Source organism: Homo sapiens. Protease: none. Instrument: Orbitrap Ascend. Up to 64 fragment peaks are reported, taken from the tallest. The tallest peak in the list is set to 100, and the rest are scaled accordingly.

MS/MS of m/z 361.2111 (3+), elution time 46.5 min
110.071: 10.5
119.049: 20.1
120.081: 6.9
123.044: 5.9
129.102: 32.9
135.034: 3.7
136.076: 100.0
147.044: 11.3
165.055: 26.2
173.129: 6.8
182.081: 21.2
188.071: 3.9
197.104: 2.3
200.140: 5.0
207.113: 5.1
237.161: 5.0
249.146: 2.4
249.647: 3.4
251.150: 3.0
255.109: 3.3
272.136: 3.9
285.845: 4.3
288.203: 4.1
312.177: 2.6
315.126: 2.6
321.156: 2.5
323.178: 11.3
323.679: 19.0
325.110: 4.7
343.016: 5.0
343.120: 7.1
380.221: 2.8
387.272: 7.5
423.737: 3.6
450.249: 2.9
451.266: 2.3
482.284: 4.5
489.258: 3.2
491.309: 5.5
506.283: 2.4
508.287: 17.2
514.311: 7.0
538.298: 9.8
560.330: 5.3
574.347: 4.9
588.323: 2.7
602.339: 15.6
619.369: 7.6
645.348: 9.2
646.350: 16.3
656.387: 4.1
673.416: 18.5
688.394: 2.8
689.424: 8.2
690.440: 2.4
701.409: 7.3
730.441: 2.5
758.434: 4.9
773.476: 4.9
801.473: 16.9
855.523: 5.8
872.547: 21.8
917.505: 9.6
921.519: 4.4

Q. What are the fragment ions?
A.
182.081	y1 +Y
200.140	b2 +AK
673.416	b6
801.473	b7 +Q
656.387	b6-NH3
773.476	a7
489.258	int(FRGQ)
120.081	immonium F
136.076	immonium Y

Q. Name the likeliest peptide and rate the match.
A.
1) AKIFRGQVY 0.95
Probably co-isolated: YASLHGRIY, charge 3, m/z 360.53; its peaks: y3 451.266, y4 508.287, y5 645.348, y6 758.434